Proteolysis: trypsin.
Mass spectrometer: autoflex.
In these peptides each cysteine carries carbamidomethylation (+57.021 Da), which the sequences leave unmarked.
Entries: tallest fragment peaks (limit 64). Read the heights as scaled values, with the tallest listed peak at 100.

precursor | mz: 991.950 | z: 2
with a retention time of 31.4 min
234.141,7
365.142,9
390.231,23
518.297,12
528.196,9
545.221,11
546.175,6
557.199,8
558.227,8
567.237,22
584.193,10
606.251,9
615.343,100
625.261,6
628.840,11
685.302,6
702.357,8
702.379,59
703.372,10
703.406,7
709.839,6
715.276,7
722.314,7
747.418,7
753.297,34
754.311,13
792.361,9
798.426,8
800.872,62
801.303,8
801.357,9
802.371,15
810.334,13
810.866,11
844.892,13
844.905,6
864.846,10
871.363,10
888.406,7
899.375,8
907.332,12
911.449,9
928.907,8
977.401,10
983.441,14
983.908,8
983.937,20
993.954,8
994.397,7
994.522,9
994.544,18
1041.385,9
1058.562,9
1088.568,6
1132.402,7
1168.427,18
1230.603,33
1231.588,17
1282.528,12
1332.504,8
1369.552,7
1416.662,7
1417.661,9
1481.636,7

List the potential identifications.
[Gln->pyro-Glu]-QPSSPSGEGDGGELSPQGVSK
How sure: confident, 99%

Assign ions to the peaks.
234.141,y2
365.142,b4-18
390.231,y4
518.297,y5
567.237,b6
606.251,b7-18
615.343,y6
702.379,y7
753.297,b8
792.361,y17-17(2+)
798.426,y8-17
800.872,y17(2+)
810.334,b9
907.332,b10-18
983.441,precursor-17(2+)
983.937,precursor-17(2+) 13C
1058.562,y11
1168.427,b13
1230.603,y13
1416.662,y15
1417.661,y15 13C

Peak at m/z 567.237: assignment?
Identity of m/z 567.237: b6 - the first 6 residues (QPSSPS), charge 1+.

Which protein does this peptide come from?
Raftlin (RFTN1, Q14699), residues 236 to 256.